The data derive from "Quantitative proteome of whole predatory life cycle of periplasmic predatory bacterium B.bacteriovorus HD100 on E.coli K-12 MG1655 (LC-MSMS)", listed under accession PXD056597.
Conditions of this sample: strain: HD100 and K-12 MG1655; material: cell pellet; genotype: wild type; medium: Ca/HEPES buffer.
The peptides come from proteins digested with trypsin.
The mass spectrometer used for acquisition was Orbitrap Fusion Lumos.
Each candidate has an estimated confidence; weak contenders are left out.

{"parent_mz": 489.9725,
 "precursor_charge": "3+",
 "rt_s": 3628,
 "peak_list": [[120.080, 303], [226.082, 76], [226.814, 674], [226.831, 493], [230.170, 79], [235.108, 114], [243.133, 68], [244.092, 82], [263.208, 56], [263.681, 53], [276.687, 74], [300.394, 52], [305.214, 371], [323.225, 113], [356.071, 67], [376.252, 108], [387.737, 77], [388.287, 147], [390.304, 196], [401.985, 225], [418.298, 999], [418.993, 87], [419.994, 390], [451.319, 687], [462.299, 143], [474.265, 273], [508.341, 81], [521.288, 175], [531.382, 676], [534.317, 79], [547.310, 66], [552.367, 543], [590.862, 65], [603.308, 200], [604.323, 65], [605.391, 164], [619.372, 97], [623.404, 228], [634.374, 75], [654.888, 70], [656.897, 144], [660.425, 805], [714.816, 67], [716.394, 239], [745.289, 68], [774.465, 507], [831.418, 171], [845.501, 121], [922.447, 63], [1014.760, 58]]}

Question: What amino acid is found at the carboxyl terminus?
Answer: Lysine [K].

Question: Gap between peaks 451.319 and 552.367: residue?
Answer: They sit 101.048 apart, and that matches threonine (T) (residue mass 101.048).

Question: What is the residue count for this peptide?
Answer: Its length is 8 residues.

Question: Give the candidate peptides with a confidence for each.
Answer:
- [+304.2071]-LLENAATK[+304.2071] 0.99

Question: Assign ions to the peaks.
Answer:
- internal EN-H2O, 226.08
- internal LE, 243.13
- internal EN, 244.09
- y(2) 2+, 276.69
- intact tag, 305.21
- a(1), 390.30
- b(1), 418.30
- y(1), 451.32
- b(2), 531.38
- y(2), 552.37
- y(3)-H2O, 605.39
- y(3), 623.40
- b(3), 660.43
- b(4), 774.47
- b(5), 845.50